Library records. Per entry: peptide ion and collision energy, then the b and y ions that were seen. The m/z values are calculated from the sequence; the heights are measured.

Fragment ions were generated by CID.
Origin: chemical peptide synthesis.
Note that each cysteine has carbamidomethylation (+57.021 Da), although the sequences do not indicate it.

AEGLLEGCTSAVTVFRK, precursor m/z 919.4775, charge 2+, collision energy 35
258.108; 1 (b3)
303.214; 4 (y2)
371.193; 9 (b4)
450.282; 19 (y3)
454.272; 8 (y8 2+)
484.277; 9 (b5)
549.351; 19 (y4)
613.319; 15 (b6)
613.322; 15 (y11 2+)
650.398; 56 (y5)
670.341; 5 (b7)
677.843; 10 (y12 2+)
734.385; 28 (y13 2+)
749.467; 22 (y6)
790.927; 36 (y14 2+)
819.438; 100 (y15 2+)
820.504; 32 (y7)
830.371; 12 (b8)
846.425; 23 (b16 2+)
907.536; 35 (y8)
1008.584; 27 (y9)
1018.451; 9 (b10)
1089.488; 3 (b11)
1168.614; 30 (y10)
1188.557; 11 (b12)
1225.636; 99 (y11)
1289.604; 2 (b13)
1354.678; 43 (y12)
1388.673; 2 (b14)
1467.762; 16 (y13)
1535.741; 3 (b15)
1580.846; 1 (y14)
1637.868; 2 (y15)
1691.842; 5 (b16)

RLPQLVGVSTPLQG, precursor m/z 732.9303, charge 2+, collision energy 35
204.098; 1 (y2)
270.192; 3 (b2)
317.182; 1 (y3)
367.245; 1 (b3)
382.742; 1 (b7 2+)
414.235; 64 (y4)
432.277; 1 (b8 2+)
495.304; 6 (b4)
515.282; 14 (y5)
526.317; 1 (b10 2+)
574.843; 2 (b11 2+)
602.314; 32 (y6)
608.388; 14 (b5)
631.385; 5 (b12 2+)
695.414; 78 (b13 2+)
701.383; 7 (y7)
707.456; 72 (b6)
758.404; 42 (y8)
764.478; 8 (b7)
857.473; 9 (y9)
863.546; 88 (b8)
950.578; 21 (b9)
970.557; 4 (y10)
1051.626; 100 (b10)
1098.615; 1 (y11)
1148.679; 1 (b11)
1195.668; 10 (y12)
1261.763; 18 (b12)
1308.752; 1 (y13)

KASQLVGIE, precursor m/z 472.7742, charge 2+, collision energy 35
148.060; 33 (y1)
200.139; 1 (b2)
208.119; 1 (b4 2+)
261.145; 5 (y2)
287.171; 2 (b3)
314.195; 1 (b6 2+)
318.166; 40 (y3)
342.706; 4 (b7 2+)
399.248; 31 (b8 2+)
415.230; 4 (b4)
417.234; 17 (y4)
528.314; 16 (b5)
530.318; 7 (y5)
627.382; 100 (b6)
658.377; 2 (y6)
684.404; 20 (b7)
745.409; 3 (y7)
797.488; 98 (b8)
816.446; 1 (y8)

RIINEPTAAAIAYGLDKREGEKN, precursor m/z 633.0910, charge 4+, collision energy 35
192.142; 1 (b3 2+)
195.603; 1 (y3 2+)
224.114; 1 (y4 2+)
249.163; 1 (b4 2+)
261.156; 2 (y2)
270.192; 3 (b2)
287.491; 1 (y7 3+)
313.685; 3 (b5 2+)
362.211; 2 (b6 2+)
382.535; 2 (y10 3+)
383.277; 10 (b3)
390.198; 10 (y3)
412.735; 8 (b7 2+)
436.890; 2 (y11 3+)
447.220; 4 (y4)
448.253; 7 (b8 2+)
460.569; 3 (y12 3+)
488.246; 4 (y8 2+)
497.319; 34 (b4)
498.263; 25 (y13 3+)
544.788; 4 (y9 2+)
545.621; 9 (y15 3+)
573.299; 19 (y10 2+)
575.833; 15 (b11 2+)
576.262; 6 (y5)
611.351; 11 (b12 2+)
626.362; 24 (b5)
654.831; 42 (y11 2+)
678.348; 1 (y19 3+)
690.349; 60 (y12 2+)
692.883; 4 (b13 2+)
695.048; 2 (b19 3+)
714.055; 2 (b20 3+)
716.362; 4 (y20 3+)
721.394; 5 (b14 2+)
723.415; 1 (b6)
732.363; 3 (y6)
746.891; 100 (y13 2+)
754.057; 3 (y21 3+)
757.069; 8 (b21 3+)
777.936; 5 (b15 2+)
782.410; 70 (y14 2+)
791.752; 3 (y22 3+)
799.768; 33 (b22 3+)
817.928; 65 (y15 2+)
824.462; 15 (b7)
835.449; 29 (b16 2+)
853.447; 89 (y16 2+)
860.458; 11 (y7)
895.500; 16 (b8)
899.497; 4 (b17 2+)
903.971; 40 (y17 2+)
952.497; 43 (y18 2+)
966.537; 7 (b9)
975.485; 1 (y8)
977.547; 1 (b18 2+)
1017.019; 1 (y19 2+)
1037.574; 14 (b10)
1070.579; 1 (b20 2+)
1074.040; 1 (y20 2+)
1088.569; 1 (y9)
1130.582; 1 (y21 2+)
1145.591; 1 (y10)
1150.658; 3 (b11)
1221.695; 2 (b12)
1308.654; 1 (y11)
1379.691; 1 (y12)
1384.758; 1 (b13)
1441.780; 1 (b14)
1492.775; 1 (y13)
1669.891; 1 (b16)

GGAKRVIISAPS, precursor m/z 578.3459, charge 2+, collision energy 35
186.087; 1 (b3)
203.103; 48 (y2)
274.140; 6 (y3)
285.180; 1 (b6 2+)
314.182; 1 (b4)
341.722; 1 (b7 2+)
361.172; 1 (y4)
398.264; 5 (b8 2+)
421.758; 1 (y8 2+)
441.780; 3 (b9 2+)
470.283; 2 (b5)
474.256; 5 (y5)
477.298; 33 (b10 2+)
485.806; 2 (y9 2+)
525.825; 25 (b11 2+)
549.835; 8 (y11 2+)
569.352; 35 (b6)
587.340; 1 (y6)
682.436; 16 (b7)
686.408; 1 (y7)
795.520; 28 (b8)
842.509; 3 (y8)
882.552; 7 (b9)
953.589; 100 (b10)
970.604; 1 (y9)
1041.641; 1 (y10)
1050.642; 1 (b11)

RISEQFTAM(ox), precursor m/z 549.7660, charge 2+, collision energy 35
166.053; 25 (y1)
237.090; 35 (y2)
270.192; 4 (b2)
338.138; 30 (y3)
357.224; 4 (b3)
381.201; 1 (b6 2+)
431.725; 2 (b7 2+)
467.243; 8 (b8 2+)
485.206; 26 (y4)
486.267; 17 (b4)
613.265; 9 (y5)
614.326; 31 (b5)
742.308; 3 (y6)
761.394; 52 (b6)
829.340; 4 (y7)
862.442; 58 (b7)
933.479; 100 (b8)
942.424; 1 (y8)

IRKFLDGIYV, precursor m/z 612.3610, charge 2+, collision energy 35
270.192; 5 (b2)
281.150; 44 (y2)
329.724; 1 (b5 2+)
387.237; 4 (b6 2+)
394.234; 1 (y3)
398.287; 4 (b3)
415.748; 3 (b7 2+)
451.255; 3 (y4)
472.290; 29 (b8 2+)
545.356; 28 (b4)
553.821; 100 (b9 2+)
555.819; 2 (y9 2+)
566.282; 2 (y5)
658.440; 15 (b5)
679.366; 1 (y6)
773.467; 36 (b6)
826.435; 1 (y7)
830.488; 9 (b7)
943.572; 79 (b8)
954.529; 3 (y8)
1106.636; 2 (b9)
1110.631; 1 (y9)

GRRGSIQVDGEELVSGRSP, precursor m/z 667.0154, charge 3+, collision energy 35
203.103; 1 (y2)
214.130; 1 (b2)
252.132; 1 (y5 2+)
257.646; 1 (b5 2+)
314.188; 1 (b6 2+)
358.208; 1 (y7 2+)
359.204; 1 (y3)
370.231; 1 (b3)
378.217; 4 (b7 2+)
416.225; 2 (y4)
427.252; 1 (b4)
427.751; 3 (b8 2+)
485.265; 100 (b9 2+)
503.257; 9 (y5)
513.776; 2 (b10 2+)
515.762; 1 (y10 2+)
573.275; 1 (y11 2+)
578.297; 9 (b11 2+)
602.326; 11 (y6)
622.810; 6 (y12 2+)
627.369; 1 (b6)
642.818; 13 (b12 2+)
686.839; 1 (y13 2+)
699.360; 7 (b13 2+)
715.410; 8 (y7)
743.381; 1 (y14 2+)
748.894; 7 (b14 2+)
755.427; 1 (b7)
792.410; 2 (b15 2+)
815.408; 2 (y16 2+)
820.921; 2 (b16 2+)
844.452; 7 (y8)
854.495; 1 (b8)
898.972; 1 (b17 2+)
942.488; 4 (b18 2+)
969.522; 1 (b9)
971.509; 1 (y18 2+)
973.495; 1 (y9)
1026.544; 1 (b10)
1030.516; 45 (y10)
1145.543; 2 (y11)
1155.587; 1 (b11)
1244.612; 1 (y12)
1372.670; 1 (y13)
1397.713; 1 (b13)
1629.808; 1 (y16)
1640.835; 1 (b16)

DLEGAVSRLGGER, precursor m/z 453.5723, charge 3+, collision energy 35
175.119; 3 (y1)
181.095; 1 (y3 2+)
229.118; 24 (b2)
266.148; 1 (y5 2+)
304.162; 1 (y2)
344.198; 4 (y6 2+)
358.161; 12 (b3)
361.183; 4 (y3)
387.714; 16 (y7 2+)
414.714; 13 (b8 2+)
418.204; 28 (y4)
437.249; 34 (y8 2+)
471.256; 11 (b9 2+)
472.767; 7 (y9 2+)
486.219; 7 (b5)
499.767; 4 (b10 2+)
501.278; 69 (y10 2+)
528.278; 2 (b11 2+)
531.289; 9 (y5)
565.799; 100 (y11 2+)
585.288; 4 (b6)
592.799; 2 (b12 2+)
622.341; 7 (y12 2+)
672.320; 2 (b7)
687.390; 1 (y6)
774.422; 1 (y7)
828.421; 2 (b8)
1001.549; 1 (y10)

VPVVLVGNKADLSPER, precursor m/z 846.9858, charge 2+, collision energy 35
296.197; 16 (b3)
304.162; 1 (y2)
395.265; 9 (b4)
401.214; 12 (y3)
458.248; 2 (y8 2+)
488.246; 17 (y4)
489.311; 2 (b10 2+)
508.349; 31 (b5)
515.270; 2 (y9 2+)
593.315; 14 (y11 2+)
601.330; 64 (y5)
603.366; 2 (b12 2+)
607.418; 14 (b6)
649.857; 13 (y12 2+)
664.439; 8 (b7)
695.409; 4 (b14 2+)
699.391; 31 (y13 2+)
716.357; 20 (y6)
748.925; 11 (y14 2+)
759.930; 6 (b15 2+)
778.482; 7 (b8)
787.394; 30 (y7)
797.452; 50 (y15 2+)
906.577; 8 (b9)
915.489; 12 (y8)
977.614; 10 (b10)
1029.532; 15 (y9)
1086.554; 100 (y10)
1092.641; 56 (b11)
1185.622; 52 (y11)
1205.725; 15 (b12)
1292.757; 13 (b13)
1298.706; 30 (y12)
1389.810; 1 (b14)
1397.775; 13 (y13)
1496.843; 4 (y14)
1518.853; 8 (b15)

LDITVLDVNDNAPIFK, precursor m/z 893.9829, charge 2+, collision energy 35
294.181; 12 (y2)
342.202; 3 (b3)
407.265; 2 (y3)
443.250; 4 (b4)
504.318; 93 (y4)
509.272; 1 (y9 2+)
542.318; 21 (b5)
575.355; 14 (y5)
623.327; 4 (y11 2+)
655.403; 15 (b6)
672.862; 2 (y12 2+)
689.398; 11 (y6)
723.385; 5 (y13 2+)
770.429; 16 (b7)
779.927; 6 (y14 2+)
804.425; 21 (y7)
837.441; 1 (y15 2+)
869.498; 20 (b8)
918.468; 70 (y8)
983.541; 6 (b9)
1017.536; 32 (y9)
1098.568; 7 (b10)
1132.563; 83 (y10)
1212.611; 8 (b11)
1245.647; 100 (y11)
1283.648; 69 (b12)
1344.716; 13 (y12)
1380.701; 2 (b13)
1445.763; 7 (y13)
1493.785; 15 (b14)
1558.848; 1 (y14)
1640.853; 14 (b15)
1673.875; 1 (y15)

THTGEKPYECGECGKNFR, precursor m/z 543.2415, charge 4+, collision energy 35
175.119; 1 (y1)
199.095; 1 (b4 2+)
218.778; 1 (b6 3+)
239.114; 14 (b2)
251.129; 1 (b7 3+)
261.131; 1 (y6 3+)
282.666; 1 (y4 2+)
304.145; 1 (y7 3+)
305.484; 1 (b8 3+)
311.177; 1 (y5 2+)
322.187; 3 (y2)
323.152; 1 (y8 3+)
340.162; 2 (b3)
348.498; 1 (b9 3+)
376.190; 1 (b7 2+)
376.496; 1 (y9 3+)
391.192; 9 (y6 2+)
397.183; 1 (b4)
401.841; 1 (b10 3+)
419.510; 9 (y10 3+)
436.230; 3 (y3)
457.722; 1 (b8 2+)
463.863; 1 (b12 3+)
484.224; 2 (y8 2+)
506.215; 26 (y12 3+)
517.206; 4 (b13 3+)
522.243; 6 (b9 2+)
526.226; 4 (b5)
536.214; 1 (b14 3+)
548.913; 5 (y13 3+)
564.240; 7 (y9 2+)
564.325; 7 (y4)
578.912; 1 (b15 3+)
602.259; 1 (b10 2+)
610.935; 38 (y15 3+)
621.347; 3 (y5)
628.761; 6 (y10 2+)
630.769; 1 (b11 2+)
644.617; 100 (y16 3+)
654.321; 2 (b6)
665.949; 1 (b17 3+)
690.304; 2 (y17 3+)
695.291; 3 (b12 2+)
710.293; 5 (y11 2+)
751.373; 1 (b7)
758.819; 23 (y12 2+)
775.306; 1 (b13 2+)
781.377; 2 (y6)
803.817; 1 (b14 2+)
822.867; 3 (y13 2+)
867.864; 1 (b15 2+)
887.388; 1 (y14 2+)
910.420; 1 (y7)
914.437; 1 (b8)
915.898; 1 (y15 2+)
966.422; 1 (y16 2+)
967.441; 1 (y8)
998.420; 1 (b17 2+)
1043.479; 1 (b9)
1127.472; 1 (y9)
1256.515; 1 (y10)
1419.578; 1 (y11)
1516.631; 1 (y12)

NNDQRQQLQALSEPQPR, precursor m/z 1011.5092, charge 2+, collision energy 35
344.120; 1 (b3)
400.230; 1 (y3)
472.179; 1 (b4)
497.283; 23 (y4)
499.244; 1 (b8 2+)
513.272; 1 (y9 2+)
563.273; 1 (b9 2+)
626.326; 1 (y5)
628.280; 2 (b5)
633.844; 1 (y11 2+)
655.334; 1 (b11 2+)
713.358; 4 (y6)
756.338; 1 (b6)
763.371; 1 (b13 2+)
775.924; 2 (y13 2+)
811.898; 1 (b14 2+)
826.442; 3 (y7)
839.953; 100 (y14 2+)
875.927; 1 (b15 2+)
884.397; 1 (b7)
897.466; 8 (y15 2+)
897.479; 8 (y8)
924.453; 1 (b16 2+)
954.488; 1 (y16 2+)
997.481; 1 (b8)
1025.537; 2 (y9)
1125.540; 2 (b9)
1138.621; 3 (y10)
1196.577; 2 (b10)
1266.680; 2 (y11)
1309.661; 2 (b11)
1394.739; 4 (y12)
1396.693; 2 (b12)
1525.735; 16 (b13)
1550.840; 1 (y13)
1622.788; 1 (b14)
1750.847; 2 (b15)
1847.899; 1 (b16)

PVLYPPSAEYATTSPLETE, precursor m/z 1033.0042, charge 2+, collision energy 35
310.213; 2 (b3)
378.151; 1 (y3)
473.276; 13 (b4)
491.235; 1 (y4)
570.329; 7 (b5)
588.288; 44 (y5)
667.381; 1 (b6)
675.320; 66 (y6)
754.413; 5 (b7)
776.367; 13 (y7)
825.451; 6 (b8)
877.415; 42 (y8)
948.452; 17 (y9)
954.493; 15 (b9)
1111.515; 13 (y10)
1117.556; 25 (b10)
1188.594; 54 (b11)
1240.558; 4 (y11)
1289.641; 24 (b12)
1311.595; 3 (y12)
1390.689; 100 (b13)
1477.721; 69 (b14)
1495.680; 1 (y14)
1574.774; 9 (b15)
1592.733; 30 (y15)
1687.858; 7 (b16)
1755.796; 3 (y16)
1816.900; 5 (b17)
1917.948; 1 (b18)